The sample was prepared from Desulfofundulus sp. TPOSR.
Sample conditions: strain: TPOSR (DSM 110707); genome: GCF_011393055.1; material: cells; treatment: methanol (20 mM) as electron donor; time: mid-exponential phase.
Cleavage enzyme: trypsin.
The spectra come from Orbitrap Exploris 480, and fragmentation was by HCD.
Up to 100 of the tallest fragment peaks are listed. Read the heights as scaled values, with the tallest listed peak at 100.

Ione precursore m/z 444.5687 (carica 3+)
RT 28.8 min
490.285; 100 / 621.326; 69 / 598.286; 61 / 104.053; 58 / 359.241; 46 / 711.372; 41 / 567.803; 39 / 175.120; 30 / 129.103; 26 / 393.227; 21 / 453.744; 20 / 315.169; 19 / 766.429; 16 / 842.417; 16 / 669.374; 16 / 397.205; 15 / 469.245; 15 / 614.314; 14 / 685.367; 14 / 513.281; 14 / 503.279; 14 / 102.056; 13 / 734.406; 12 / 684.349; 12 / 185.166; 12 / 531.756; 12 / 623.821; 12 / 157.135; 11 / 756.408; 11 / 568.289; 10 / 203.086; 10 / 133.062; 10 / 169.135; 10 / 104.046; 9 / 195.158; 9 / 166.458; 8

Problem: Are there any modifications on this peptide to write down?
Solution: Negative.

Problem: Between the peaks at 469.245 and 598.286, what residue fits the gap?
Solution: The separation is 129.041, consistent with glutamate (E) at residue mass 129.043.

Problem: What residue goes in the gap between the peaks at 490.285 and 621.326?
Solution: A residue mass of 131.040, that of methionine (M), matches the observed gap of 131.041.

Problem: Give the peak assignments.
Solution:
immonium E 102.06
immonium M 104.05
y1 175.12
internal-MA 203.09
b3 315.17
y3 359.24
b5 469.25
y4 490.29
b6 598.29
y5 621.33
b7 711.37
y6 734.41
b8 842.42

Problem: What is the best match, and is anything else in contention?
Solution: KADPGELMMALR, probability 0.99

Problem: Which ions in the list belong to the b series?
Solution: b3, b5, b6, b7 and b8.

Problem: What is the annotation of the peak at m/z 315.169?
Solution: m/z 315.169 is identified as b3, representing the first 3 residues (KAD), charge 1+.